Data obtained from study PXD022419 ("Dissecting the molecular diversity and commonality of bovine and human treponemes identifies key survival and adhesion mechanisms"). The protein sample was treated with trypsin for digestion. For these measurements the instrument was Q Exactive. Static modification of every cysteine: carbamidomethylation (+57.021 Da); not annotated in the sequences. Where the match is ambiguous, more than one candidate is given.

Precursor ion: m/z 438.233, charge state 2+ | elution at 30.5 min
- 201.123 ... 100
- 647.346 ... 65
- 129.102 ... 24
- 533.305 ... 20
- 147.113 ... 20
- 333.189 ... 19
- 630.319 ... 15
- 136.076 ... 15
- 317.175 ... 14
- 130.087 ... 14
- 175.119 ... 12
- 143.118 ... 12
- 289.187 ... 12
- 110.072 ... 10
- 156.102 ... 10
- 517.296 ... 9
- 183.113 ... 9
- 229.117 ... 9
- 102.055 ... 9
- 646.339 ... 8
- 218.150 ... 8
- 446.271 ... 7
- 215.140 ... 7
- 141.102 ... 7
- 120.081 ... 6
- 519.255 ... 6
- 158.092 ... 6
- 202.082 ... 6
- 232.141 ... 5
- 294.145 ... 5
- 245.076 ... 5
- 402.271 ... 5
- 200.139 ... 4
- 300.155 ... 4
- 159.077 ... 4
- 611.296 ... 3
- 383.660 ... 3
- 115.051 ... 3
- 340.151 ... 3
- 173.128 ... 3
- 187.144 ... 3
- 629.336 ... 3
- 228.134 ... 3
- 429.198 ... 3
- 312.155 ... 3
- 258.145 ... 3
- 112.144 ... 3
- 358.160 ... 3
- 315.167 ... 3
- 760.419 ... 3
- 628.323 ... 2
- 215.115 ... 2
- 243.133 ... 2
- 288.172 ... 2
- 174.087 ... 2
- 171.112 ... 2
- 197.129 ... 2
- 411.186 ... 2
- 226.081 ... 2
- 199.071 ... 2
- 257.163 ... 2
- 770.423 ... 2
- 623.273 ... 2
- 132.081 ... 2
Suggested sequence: DINSLTGR
Match probability: 99%
Modified residues: none
Share of listed intensity explained: 52%
Bonds covered: 6 of 7
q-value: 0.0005
Measured neutral mass: 874.451 Da
Order not shown by the fragments: D1-I2
Labelled peaks:
y1-17: 158.092
int. TG: 159.077
int. NS-28: 174.087
y1: 175.119
int. LT-28: 187.144
int. LT-18: 197.129
a2: 201.123
int. NS: 202.082
y2-17: 215.115
int. LT: 215.140
b2: 229.117
y2: 232.141
a3: 315.167
y3: 333.189
y4: 446.271
y5: 533.305
y6-18: 629.336
y6-17: 630.319
y6: 647.346
Apparently also in the isolation window: GGLEDIAAK (2+, m/z 437.24): b2 115.051, y1 147.113, y2 218.150, b3 228.134, y3 289.187, y4 402.271, y5 517.296, y6 646.339